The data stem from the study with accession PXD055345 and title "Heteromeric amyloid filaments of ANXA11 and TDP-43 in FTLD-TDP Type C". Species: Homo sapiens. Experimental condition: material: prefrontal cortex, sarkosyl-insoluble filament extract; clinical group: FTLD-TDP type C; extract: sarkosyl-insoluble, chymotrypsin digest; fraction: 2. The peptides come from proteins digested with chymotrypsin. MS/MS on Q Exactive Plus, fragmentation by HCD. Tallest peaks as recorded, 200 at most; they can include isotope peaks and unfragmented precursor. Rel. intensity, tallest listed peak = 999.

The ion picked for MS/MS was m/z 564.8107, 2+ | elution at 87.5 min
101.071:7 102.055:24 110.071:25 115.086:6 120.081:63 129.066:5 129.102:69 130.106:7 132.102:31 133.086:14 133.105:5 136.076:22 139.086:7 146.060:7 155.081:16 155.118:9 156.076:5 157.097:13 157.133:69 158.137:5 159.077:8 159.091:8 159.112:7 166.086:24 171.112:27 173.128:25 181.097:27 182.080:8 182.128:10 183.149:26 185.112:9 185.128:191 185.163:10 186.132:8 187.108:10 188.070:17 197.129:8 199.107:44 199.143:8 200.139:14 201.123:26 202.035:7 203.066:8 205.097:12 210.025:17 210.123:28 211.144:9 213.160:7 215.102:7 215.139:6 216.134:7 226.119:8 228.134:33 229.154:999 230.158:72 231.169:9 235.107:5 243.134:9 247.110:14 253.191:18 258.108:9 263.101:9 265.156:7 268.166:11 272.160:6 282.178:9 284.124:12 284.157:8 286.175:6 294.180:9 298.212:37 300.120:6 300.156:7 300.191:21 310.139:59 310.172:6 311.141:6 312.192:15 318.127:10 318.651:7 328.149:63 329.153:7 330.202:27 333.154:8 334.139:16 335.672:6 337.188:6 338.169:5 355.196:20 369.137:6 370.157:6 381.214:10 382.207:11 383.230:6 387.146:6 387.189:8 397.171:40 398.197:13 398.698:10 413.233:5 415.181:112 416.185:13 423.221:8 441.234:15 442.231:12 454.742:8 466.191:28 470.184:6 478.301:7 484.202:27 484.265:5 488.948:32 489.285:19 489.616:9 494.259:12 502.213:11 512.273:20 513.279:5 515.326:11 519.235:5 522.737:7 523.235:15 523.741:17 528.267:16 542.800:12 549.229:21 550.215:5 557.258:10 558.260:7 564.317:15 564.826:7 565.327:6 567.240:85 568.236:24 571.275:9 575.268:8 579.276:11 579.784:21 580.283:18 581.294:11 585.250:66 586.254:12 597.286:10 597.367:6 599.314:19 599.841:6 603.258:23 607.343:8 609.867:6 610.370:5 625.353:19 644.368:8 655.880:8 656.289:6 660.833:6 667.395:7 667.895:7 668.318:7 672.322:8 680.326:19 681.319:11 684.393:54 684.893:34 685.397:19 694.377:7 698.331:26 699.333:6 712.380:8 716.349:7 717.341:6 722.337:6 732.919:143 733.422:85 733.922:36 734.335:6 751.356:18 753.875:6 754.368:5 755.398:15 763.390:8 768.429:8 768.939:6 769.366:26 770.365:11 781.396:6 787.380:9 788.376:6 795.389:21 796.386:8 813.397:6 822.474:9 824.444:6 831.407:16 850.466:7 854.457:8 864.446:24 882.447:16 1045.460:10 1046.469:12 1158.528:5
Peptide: IALPTESSTPL
Est. probability: 99%
Modified residues: none
Molecular formula: C50H85N11O18
Calculated monoisotopic mass: 1127.6074 Da
Share of listed intensity explained: 48%
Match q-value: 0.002
Neutral mass: 1127.607 Da
Assignments: imm E = 102.06 | y1 = 132.10 | y1 M+1 = 133.11 | a2 = 157.13 | a2 M+1 = 158.14 | int PT-CO = 171.11 | int PT-H2O = 181.10 | b2 = 185.13 | b2 M+1 = 186.13 | int PT = 199.11 | y2-H2O = 211.14 | y2 = 229.15 | y2 M+1 = 230.16 | int ALP = 282.18 | b3 = 298.21 | int TES-H2O = 300.12 | int PTE-H2O = 310.14 | int PTE-H2O M+1 = 311.14 | y3-H2O = 312.19 | int TES = 318.13 | int PTE = 328.15 | int PTE M+1 = 329.15 | y3 = 330.20 | int ALPT = 383.23 | int PTES = 415.18 | int PTES M+1 = 416.19 | int LPTE = 441.23 | b5-H2O = 478.30 | int PTESS = 502.21 | int PTESST = 603.26 | b6-H2O = 607.34 | b6 = 625.35 | a7 = 684.39 | a7 M+1 = 685.40 | b7-H2O = 694.38 | b7 = 712.38 | y7-H2O = 716.35 | y8-H2O = 813.40 | y8 = 831.41 | b9-H2O = 882.45